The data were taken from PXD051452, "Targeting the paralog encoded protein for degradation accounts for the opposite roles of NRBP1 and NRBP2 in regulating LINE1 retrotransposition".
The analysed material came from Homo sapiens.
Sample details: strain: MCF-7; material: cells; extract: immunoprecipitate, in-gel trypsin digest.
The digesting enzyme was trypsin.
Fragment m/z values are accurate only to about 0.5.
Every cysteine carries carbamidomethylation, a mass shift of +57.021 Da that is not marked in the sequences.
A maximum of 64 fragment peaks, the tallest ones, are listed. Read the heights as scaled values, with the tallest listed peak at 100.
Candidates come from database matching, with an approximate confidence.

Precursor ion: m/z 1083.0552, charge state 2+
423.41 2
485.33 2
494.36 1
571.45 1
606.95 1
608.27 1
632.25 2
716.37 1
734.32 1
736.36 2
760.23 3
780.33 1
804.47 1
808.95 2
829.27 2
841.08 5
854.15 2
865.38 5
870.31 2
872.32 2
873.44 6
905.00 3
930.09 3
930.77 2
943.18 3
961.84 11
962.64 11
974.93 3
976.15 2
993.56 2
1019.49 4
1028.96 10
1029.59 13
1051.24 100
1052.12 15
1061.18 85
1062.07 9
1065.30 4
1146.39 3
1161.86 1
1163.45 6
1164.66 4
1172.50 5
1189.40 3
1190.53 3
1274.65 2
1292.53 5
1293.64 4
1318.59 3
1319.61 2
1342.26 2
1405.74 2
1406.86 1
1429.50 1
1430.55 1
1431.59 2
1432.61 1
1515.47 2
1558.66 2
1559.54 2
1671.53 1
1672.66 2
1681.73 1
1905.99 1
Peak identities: 736.36 -> y6, 865.38 -> y7 +E, 993.56 -> y8 +K, 1163.45 -> y10 +GL, 1292.53 -> y11 +E, 1405.74 -> y12 +I, 841.08 -> y14^2 +M[Oxidation]Q, 961.84 -> y16^2 +LE, 1019.49 -> y17^2 +D, 760.23 -> b6, 873.44 -> b7 +I, 1172.50 -> b10 +EGL, 1558.66 -> b13 +KEE, 1293.64 -> y11 iso1, 1406.86 -> y12 iso1, 1559.54 -> b13 iso1
First choice: [Delta:H(2)C(2)]-TDLEM[Oxidation]QIEGLKEELAYLK
Estimated probability: 0.90
PTMs: an acetaldehyde adduct on the N-terminus and oxidation on M5
Intensity explained: 17%
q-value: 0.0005
From protein: Keratin, type I cytoskeletal 19 (KRT19, P08727)
Protein positions: 198-215
Protein's organism: Homo sapiens
Neutral mass: 2164.096 Da